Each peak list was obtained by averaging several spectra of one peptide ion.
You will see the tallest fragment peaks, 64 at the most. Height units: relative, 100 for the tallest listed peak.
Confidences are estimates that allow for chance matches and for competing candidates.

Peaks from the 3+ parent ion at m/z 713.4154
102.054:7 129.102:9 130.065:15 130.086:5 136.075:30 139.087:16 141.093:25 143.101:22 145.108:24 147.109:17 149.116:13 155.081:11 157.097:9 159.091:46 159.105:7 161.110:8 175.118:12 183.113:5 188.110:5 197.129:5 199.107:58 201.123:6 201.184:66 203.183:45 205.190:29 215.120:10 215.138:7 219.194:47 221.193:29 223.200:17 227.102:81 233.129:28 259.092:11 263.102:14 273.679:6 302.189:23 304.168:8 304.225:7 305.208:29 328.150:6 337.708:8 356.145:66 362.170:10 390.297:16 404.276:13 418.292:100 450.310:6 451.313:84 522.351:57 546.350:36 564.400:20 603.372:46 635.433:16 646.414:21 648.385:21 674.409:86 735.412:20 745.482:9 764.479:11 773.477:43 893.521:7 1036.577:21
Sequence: [iTRAQ8plex]-IQGAVFDLPEEIAK[iTRAQ8plex]
Probability correct: 99%
PTMs: an iTRAQ 8-plex tag on the N-terminus and an iTRAQ 8-plex tag on K14
Theoretical neutral mass: 2137.2244 Da
Cleavages seen: 10 of 13
Explained peaks:
102.054 7 immonium E
129.102 9 none
130.065 15 none
130.086 5 none
136.075 30 none
139.087 16 none
141.093 25 none
143.101 22 none
145.108 24 none
147.109 17 none
149.116 13 none
155.081 11 none
157.097 9 none
159.091 46 none
159.105 7 none
161.110 8 none
175.118 12 none
183.113 5 none
188.110 5 none
197.129 5 none
199.107 58 none
201.123 6 none
201.184 66 none
203.183 45 none
205.190 29 none
215.120 10 none
215.138 7 none
219.194 47 none
221.193 29 none
223.200 17 none
227.102 81 none
233.129 28 none
259.092 11 none
263.102 14 none
273.679 6 none
302.189 23 none
304.168 8 none
304.225 7 none
305.208 29 whole tag
328.150 6 none
337.708 8 none
356.145 66 int. PEE
362.170 10 int. VFD
390.297 16 a1
404.276 13 none
418.292 100 b1
450.310 6 none
451.313 84 y1
522.351 57 y2
546.350 36 b2
564.400 20 none
603.372 46 b3
635.433 16 y3
646.414 21 a4
648.385 21 none
674.409 86 b4
735.412 20 none
745.482 9 a5
764.479 11 y4
773.477 43 b5
893.521 7 y5
1036.577 21 none

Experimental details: Species of origin: Arabidopsis thaliana. The spectra were recorded with HCD fragmentation.